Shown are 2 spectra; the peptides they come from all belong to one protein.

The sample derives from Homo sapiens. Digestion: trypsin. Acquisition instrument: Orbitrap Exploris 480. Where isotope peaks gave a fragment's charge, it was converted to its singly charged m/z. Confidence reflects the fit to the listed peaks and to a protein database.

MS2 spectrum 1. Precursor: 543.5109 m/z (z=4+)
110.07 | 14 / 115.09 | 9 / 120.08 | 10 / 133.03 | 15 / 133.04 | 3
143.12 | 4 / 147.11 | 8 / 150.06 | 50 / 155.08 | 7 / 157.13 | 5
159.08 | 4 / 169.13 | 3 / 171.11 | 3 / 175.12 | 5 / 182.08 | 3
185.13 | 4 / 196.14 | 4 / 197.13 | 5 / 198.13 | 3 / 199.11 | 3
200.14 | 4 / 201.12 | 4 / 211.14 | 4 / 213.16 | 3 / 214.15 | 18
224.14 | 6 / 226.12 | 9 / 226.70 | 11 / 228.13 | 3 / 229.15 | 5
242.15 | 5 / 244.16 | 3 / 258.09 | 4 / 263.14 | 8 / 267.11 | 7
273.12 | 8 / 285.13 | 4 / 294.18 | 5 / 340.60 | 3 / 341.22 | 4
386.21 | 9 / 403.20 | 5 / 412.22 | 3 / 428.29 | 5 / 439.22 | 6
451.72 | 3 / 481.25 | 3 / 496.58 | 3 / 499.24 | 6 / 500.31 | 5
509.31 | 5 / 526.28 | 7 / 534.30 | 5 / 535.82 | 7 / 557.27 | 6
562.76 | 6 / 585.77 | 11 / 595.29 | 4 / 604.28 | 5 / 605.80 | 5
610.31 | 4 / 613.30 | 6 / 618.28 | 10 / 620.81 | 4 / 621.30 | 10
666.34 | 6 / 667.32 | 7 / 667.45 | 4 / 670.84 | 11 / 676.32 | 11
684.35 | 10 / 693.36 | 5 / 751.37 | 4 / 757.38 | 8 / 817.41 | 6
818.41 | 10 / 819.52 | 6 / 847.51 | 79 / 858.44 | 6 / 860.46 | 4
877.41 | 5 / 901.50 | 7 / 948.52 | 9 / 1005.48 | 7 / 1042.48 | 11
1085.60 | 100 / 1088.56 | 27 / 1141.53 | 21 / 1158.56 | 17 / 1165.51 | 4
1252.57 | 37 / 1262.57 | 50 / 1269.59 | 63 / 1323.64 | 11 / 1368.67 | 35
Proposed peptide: FHQLSAPQPC[+57.0215]FTFSHPNR
Reliability: 0.99
Peak annotations:
110.07 → imm. H
120.08 → imm. F
133.04 → imm. C(cam)
175.12 → y1
285.13 → b2
386.21 → y3
526.28 → b4
595.29 → b5-H2O
610.31 → y5
613.30 → b5
666.34 → b6-H2O
667.32 → b6-NH3
684.35 → b6
757.38 → y6
1005.48 → y8
1165.51 → y9
1262.57 → y10

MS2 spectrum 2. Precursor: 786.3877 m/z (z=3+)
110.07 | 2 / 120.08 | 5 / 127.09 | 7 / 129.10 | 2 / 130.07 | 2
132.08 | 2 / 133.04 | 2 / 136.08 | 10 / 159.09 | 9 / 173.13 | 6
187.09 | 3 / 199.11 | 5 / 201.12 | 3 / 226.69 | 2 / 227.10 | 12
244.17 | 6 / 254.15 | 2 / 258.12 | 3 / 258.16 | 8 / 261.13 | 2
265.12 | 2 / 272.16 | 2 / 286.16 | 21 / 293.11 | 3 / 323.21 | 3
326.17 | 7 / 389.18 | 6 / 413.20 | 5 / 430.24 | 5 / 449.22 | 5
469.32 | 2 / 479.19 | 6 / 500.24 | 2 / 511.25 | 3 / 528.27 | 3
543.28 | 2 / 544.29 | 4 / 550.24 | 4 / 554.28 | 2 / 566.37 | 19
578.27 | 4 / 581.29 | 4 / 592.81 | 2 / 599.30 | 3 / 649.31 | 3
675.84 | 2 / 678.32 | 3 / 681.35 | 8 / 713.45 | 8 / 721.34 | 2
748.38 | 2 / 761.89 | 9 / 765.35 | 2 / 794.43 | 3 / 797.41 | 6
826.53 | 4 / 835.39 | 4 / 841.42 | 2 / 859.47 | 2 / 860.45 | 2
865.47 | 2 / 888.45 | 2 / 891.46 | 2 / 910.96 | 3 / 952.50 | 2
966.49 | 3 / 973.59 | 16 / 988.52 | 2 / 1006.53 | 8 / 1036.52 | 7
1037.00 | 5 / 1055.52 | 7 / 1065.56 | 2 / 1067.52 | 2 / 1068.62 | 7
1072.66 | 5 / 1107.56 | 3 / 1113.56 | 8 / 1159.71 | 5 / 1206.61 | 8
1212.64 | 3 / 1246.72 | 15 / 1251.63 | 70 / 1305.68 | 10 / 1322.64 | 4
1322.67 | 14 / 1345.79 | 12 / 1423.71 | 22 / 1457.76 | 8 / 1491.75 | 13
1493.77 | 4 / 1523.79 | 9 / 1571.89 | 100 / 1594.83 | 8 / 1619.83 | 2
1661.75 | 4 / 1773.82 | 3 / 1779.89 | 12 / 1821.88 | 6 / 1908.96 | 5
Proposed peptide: VWYEWAVTAPVCSAIHNPTGR
Reliability: 0.99
Peak annotations:
110.07 → imm. H
136.08 → imm. Y
159.09 → imm. W
254.15 → AVT-H2O internal
258.16 → a2
272.16 → AVT internal
286.16 → b2
430.24 → y4
449.22 → b3
528.27 → y10²⁺
544.29 → y5
578.27 → b4
681.35 → y6
761.89 → y15²⁺
794.43 → y7
797.41 → y16²⁺
835.39 → b6
865.47 → y8
952.50 → y9
1036.52 → y19²⁺
1055.52 → y10
1251.63 → y12
1322.67 → y13
1423.71 → y14
1779.89 → y17
1908.96 → y18

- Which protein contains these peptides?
  Protein arginine N-methyltransferase 5 (PRMT5, O14744).

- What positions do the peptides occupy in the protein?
  FHQLSAPQPCFTFSHPNR (509-526), VWYEWAVTAPVCSAIHNPTGR (611-631).

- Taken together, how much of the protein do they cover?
  Of the 637 residues in the protein, the peptides cover 39, or 6%.